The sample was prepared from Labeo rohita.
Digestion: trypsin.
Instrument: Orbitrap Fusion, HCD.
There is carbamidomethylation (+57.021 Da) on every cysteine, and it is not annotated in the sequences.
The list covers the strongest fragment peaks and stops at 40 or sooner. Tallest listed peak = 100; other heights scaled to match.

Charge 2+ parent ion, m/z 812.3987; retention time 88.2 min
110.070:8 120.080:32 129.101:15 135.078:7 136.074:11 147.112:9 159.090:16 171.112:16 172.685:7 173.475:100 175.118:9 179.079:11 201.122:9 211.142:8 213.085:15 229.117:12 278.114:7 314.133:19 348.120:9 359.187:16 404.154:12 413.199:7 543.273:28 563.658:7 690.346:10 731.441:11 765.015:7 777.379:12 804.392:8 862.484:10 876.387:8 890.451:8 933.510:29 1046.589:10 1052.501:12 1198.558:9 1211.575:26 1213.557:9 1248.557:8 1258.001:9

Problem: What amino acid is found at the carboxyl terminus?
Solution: Lysine (K).

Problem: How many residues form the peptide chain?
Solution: It contains 15 residues.

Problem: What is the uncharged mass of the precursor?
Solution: First m/z − 1.00728, then × 2: 1622.783 Da.

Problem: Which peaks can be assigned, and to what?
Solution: F immonium = 120.080, y1-H2O = 129.101, y1 = 147.112, a2 = 171.112, b3 = 314.133, y3 = 359.187, b4 = 413.199, y5 = 543.273, y6 = 690.346, y7 = 777.379, y8 = 890.451, y11 = 1211.575

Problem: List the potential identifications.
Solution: TPDVSSFLSFPSPDK, probability 99%

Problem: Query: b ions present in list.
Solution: b3 and b4.

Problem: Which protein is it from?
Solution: Ran GTPase-activating protein 1 (H4Q32_027748, A0ABQ8MVN2), residues 418 to 432; the same sequence is also encoded elsewhere (other genes: 1).

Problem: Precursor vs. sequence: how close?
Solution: The computed m/z is 812.3987; the error is therefore 0.0 ppm.

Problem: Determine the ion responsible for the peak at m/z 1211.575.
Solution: m/z 1211.575 represents y11, namely the last 11 residues (SSFLSFPSPDK), charge 1+.